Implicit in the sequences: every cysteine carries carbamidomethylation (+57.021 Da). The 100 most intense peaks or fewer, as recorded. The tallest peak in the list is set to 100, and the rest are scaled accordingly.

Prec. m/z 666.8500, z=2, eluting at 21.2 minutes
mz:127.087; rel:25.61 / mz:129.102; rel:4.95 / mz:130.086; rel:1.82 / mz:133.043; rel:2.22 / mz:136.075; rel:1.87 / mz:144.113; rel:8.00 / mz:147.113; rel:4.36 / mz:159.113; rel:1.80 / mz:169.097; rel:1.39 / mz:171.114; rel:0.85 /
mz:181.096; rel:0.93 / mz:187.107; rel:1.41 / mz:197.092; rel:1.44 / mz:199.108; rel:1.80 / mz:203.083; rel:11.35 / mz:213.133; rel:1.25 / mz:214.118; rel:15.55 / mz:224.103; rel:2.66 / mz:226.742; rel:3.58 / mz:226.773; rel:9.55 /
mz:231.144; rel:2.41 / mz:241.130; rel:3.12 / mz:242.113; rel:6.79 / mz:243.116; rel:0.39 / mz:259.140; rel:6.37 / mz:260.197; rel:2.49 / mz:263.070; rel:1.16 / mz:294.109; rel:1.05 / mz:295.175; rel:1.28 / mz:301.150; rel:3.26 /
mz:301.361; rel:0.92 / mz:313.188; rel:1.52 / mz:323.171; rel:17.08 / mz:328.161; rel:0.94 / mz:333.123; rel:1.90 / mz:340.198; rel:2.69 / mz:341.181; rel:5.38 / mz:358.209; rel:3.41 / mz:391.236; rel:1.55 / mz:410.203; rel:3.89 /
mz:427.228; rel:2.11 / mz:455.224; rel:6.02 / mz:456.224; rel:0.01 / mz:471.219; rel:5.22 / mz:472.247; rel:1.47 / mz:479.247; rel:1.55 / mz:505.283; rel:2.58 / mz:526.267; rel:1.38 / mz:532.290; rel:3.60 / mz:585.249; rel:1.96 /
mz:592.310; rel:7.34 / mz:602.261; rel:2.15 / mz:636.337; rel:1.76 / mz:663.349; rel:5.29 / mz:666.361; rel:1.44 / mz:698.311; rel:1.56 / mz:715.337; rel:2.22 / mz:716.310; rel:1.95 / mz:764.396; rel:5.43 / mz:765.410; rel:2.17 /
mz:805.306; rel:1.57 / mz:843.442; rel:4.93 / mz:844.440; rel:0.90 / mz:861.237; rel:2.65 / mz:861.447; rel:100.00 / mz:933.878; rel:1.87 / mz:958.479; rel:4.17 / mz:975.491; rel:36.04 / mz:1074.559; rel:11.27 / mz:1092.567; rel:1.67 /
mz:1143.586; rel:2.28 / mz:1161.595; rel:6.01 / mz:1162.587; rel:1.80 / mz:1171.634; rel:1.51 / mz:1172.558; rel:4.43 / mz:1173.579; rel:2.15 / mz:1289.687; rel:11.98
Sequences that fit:
1. (carb)-KSVNPTASNMLK - 0.75
2. K(carb)SVNPTASNMLK - 0.15
The doubt is over which residue is modified.
Measured neutral mass: 1331.685 Da
What each peak is under the best match: 129.10 -> y(1)-H2O | 130.09 -> y(1)-NH3 | 144.11 -> a(1) | 147.11 -> y(1) | 159.11 -> SV-CO internal | 169.10 -> SV-H2O internal | 171.11 -> PT-CO internal | 181.10 -> PT-H2O internal | 187.11 -> SV internal | 199.11 -> PT internal | 214.12 -> VN internal | 231.14 -> a(2) | 241.13 -> b(2)-H2O | 242.11 -> b(2)-NH3 | 243.12 -> b(2)-NH3 M+1 | 259.14 -> b(2) | 260.20 -> y(2) | 301.15 -> SVN internal | 323.17 -> y(6)-H2O++ | 333.12 -> SNM internal | 340.20 -> b(3)-H2O | 341.18 -> b(3)-NH3 | 358.21 -> b(3) | 391.24 -> y(3) | 455.22 -> b(4)-NH3 | 456.22 -> b(4)-NH3 M+1 | 471.22 -> PTASN internal | 472.25 -> b(4) | 479.25 -> y(9)-H2O++ | 505.28 -> y(4) | 592.31 -> y(5) | 602.26 -> PTASNM internal | 663.35 -> y(6) | 764.40 -> y(7) | 843.44 -> y(8)-H2O | 844.44 -> y(8)-H2O M+1 | 861.45 -> y(8) | 975.49 -> y(9) | 1074.56 -> y(10) | 1143.59 -> y(11)-H2O | 1161.60 -> y(11)

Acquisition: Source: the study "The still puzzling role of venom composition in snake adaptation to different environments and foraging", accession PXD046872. Conditions of this sample: material: venom (pooled per species); extract: in-solution tryptic digest (FASP); setting: wild-caught, Amazon rainforest. Proteolysis: trypsin. Instrument used: Orbitrap Exploris 480.